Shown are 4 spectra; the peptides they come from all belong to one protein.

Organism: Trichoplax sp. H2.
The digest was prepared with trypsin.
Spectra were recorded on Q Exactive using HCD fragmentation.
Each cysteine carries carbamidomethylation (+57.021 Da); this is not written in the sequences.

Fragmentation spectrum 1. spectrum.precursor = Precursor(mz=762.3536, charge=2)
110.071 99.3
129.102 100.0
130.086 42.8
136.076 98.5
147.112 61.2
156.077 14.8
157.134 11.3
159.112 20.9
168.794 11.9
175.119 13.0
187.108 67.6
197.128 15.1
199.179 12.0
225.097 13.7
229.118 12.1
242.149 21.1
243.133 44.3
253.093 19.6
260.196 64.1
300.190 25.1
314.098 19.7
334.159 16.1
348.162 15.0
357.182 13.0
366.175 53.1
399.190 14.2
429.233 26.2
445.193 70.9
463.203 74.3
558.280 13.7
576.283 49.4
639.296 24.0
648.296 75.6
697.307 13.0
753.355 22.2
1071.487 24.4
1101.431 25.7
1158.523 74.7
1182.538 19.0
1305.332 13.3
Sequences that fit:
  LDHSENFEEYLK [0.99]
Ion assignments: 110.07 [immonium H] | 129.10 [y1-H2O] | 130.09 [y1-NH3] | 136.08 [immonium Y] | 147.11 [y1] | 225.10 [HS internal] | 229.12 [b2] | 253.09 [DH internal] | 260.20 [y2] | 348.16 [b3-H2O] | 366.18 [b3] | 639.30 [y10-H2O 2+] | 648.30 [y10 2+] | 697.31 [y11-NH3 2+] | 753.36 [prec-H2O 2+] | 1071.49 [y8] | 1101.43 [b9] | 1158.52 [y9]

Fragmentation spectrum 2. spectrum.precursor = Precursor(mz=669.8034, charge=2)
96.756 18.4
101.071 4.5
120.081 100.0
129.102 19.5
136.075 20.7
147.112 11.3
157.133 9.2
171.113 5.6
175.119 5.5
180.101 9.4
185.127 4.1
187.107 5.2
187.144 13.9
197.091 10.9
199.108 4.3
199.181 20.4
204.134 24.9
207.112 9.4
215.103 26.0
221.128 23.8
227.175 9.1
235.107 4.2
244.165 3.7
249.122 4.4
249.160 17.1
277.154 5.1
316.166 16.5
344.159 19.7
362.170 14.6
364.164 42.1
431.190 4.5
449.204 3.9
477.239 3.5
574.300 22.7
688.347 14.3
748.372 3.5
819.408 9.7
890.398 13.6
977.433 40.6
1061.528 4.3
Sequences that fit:
  [Acetyl]-ATFSSDNPICGK [0.99]
Ion assignments: 120.08 [immonium F] | 129.10 [y1-H2O] | 147.11 [y1] | 187.11 [a2] | 197.09 [b2-H2O] | 204.13 [y2] | 207.11 [FS-CO internal] | 215.10 [b2] | 221.13 [TF-CO internal] | 235.11 [FS internal] | 249.12 [TF internal] | 344.16 [b3-H2O] | 362.17 [b3] | 364.16 [y3] | 431.19 [b4-H2O] | 449.20 [b4] | 574.30 [y5] | 688.35 [y6] | 890.40 [y8] | 977.43 [y9]

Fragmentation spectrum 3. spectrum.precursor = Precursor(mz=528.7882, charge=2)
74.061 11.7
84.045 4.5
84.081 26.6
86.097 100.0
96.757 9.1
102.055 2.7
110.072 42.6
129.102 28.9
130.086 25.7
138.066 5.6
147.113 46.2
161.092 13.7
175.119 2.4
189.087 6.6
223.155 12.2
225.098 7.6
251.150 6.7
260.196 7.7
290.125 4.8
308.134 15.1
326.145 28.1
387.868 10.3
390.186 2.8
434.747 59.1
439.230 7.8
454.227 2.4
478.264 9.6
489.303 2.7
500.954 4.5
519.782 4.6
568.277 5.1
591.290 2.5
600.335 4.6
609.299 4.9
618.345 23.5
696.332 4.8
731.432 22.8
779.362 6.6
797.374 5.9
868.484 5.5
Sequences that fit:
  TSHIEQTIK [0.99]
Ion assignments: 74.06 [a1] | 84.05 [immonium E-H2O] | 84.08 [immonium K-NH3] | 86.10 [immonium L/I] | 102.06 [immonium E] | 110.07 [immonium H] | 129.10 [y1-H2O] | 130.09 [y1-NH3] | 147.11 [y1] | 161.09 [a2] | 189.09 [b2] | 223.16 [HI-CO internal] | 225.10 [SH internal] | 251.15 [HI internal] | 260.20 [y2] | 308.13 [b3-H2O] | 326.15 [b3] | 390.19 [b7-H2O 2+] | 434.75 [y7 2+] | 439.23 [b4] | 478.26 [y8 2+] | 489.30 [y4] | 519.78 [prec-H2O 2+] | 568.28 [b5] | 600.34 [y5-H2O] | 618.35 [y5] | 696.33 [b6] | 731.43 [y6] | 779.36 [b7-H2O] | 797.37 [b7] | 868.48 [y7]

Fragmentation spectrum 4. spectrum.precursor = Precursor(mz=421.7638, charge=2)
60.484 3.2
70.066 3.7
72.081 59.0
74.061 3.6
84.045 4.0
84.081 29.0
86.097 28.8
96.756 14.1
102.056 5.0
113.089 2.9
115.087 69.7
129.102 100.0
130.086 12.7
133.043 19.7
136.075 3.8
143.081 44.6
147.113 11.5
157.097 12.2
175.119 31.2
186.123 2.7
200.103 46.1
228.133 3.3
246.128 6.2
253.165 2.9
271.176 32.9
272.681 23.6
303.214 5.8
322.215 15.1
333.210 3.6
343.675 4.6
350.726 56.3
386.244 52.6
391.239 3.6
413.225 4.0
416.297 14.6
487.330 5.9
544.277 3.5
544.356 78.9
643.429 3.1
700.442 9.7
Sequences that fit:
  AAGVGAIKR [0.99]
Ion assignments: 72.08 [immonium V] | 84.08 [immonium K-NH3] | 86.10 [immonium L/I] | 115.09 [a2] | 129.10 [GV-CO internal] | 143.08 [b2] | 157.10 [GV internal] | 175.12 [y1] | 200.10 [b3] | 228.13 [AGV internal] | 272.68 [y5 2+] | 303.21 [y2] | 322.22 [y6 2+] | 350.73 [y7 2+] | 386.24 [y8 2+] | 416.30 [y3] | 487.33 [y4] | 544.36 [y5] | 643.43 [y6] | 700.44 [y7]

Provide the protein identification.
Cytosolic fatty-acid binding proteins domain-containing protein (TRIADDRAFT_64165, B3S4H2, Trichoplax adhaerens).

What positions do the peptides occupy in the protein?
ATFSSDNPICGK (2-13), LDHSENFEEYLK (16-27), AAGVGAIKR (28-36), TSHIEQTIK (42-50).

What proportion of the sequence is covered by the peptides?
They cover 30% of the protein, 42 of its 141 residues.